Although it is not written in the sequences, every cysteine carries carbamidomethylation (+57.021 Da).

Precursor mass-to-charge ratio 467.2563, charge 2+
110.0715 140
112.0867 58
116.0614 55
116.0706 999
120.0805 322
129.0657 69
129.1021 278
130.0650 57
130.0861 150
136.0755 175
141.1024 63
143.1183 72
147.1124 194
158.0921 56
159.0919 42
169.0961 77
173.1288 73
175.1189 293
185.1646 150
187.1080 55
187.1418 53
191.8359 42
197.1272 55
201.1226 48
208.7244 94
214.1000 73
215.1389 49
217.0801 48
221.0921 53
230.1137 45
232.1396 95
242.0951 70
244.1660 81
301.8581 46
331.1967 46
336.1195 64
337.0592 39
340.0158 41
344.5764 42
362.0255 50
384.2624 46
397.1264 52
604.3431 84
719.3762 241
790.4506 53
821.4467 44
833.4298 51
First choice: KAALGYDVP
Estimated probability: 0.95
Other candidates: none found
Modified residues: none
Formula: C43H68N10O13
Mass error: +1.4 ppm
Bond coverage: 4 of 8
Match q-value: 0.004
Measured neutral mass: 932.498 Da
Ion assignments: {"116.0706": "y1", "215.1389": "y2", "384.2624": "b4", "604.3431": "b6", "719.3762": "b7", "197.1272": "y2-H2O", "336.1195": "internal-GYD", "136.0755": "immonium Y"}

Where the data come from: Digestion enzyme: trypsin. Setup: Q Exactive, HCD.